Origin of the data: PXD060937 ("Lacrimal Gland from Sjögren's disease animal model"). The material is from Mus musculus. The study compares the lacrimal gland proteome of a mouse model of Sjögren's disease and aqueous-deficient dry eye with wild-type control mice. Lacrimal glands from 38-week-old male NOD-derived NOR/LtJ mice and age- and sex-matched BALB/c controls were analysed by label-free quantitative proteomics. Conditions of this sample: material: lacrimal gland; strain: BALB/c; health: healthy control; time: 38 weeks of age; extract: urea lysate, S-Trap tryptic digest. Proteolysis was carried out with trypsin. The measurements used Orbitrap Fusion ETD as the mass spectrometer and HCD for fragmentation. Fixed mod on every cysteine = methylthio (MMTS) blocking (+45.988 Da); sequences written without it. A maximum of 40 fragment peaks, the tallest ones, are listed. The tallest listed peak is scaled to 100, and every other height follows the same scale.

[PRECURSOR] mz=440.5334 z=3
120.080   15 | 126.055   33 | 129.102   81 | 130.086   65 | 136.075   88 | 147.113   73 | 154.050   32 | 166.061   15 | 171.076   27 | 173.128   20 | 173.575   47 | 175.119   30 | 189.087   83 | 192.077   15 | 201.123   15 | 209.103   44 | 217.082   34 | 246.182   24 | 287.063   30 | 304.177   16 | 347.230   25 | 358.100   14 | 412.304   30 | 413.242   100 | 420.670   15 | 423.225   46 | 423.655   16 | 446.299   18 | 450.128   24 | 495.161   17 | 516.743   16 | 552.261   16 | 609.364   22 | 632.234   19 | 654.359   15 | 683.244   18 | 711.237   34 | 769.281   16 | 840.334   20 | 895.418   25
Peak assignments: 147.11: y1 +K | 246.18: y2 +V | 347.23: y3 +T | 446.30: y4 +V | 609.36: y5 +Y | 895.42: y7 +CH | 516.74: y8 2+ +H | 552.26: y9 2+ +A | 217.08: b2 +SE | 711.24: b6 | 129.10: y1-H2O | 130.09: y1-NH3 | 189.09: a2 | 683.24: a6 | 173.13: int VT-CO | 201.12: int VT | 209.10: int AH | 287.06: int HC | 358.10: int AHC | 450.13: int CHY | 495.16: int AHCH | 136.08: immonium Y
Sequence: SEAHCHYVTVK (99%)
Modifications: only the fixed ones
Chemical formula: C56H86N16O17S2
Monoisotopic mass: 1318.5798 Da
Precursor error: -1.1 ppm
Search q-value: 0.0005
Specificity: one end was not made by the enzyme
Residues whose order the peaks leave open: S1-E2, C5-H6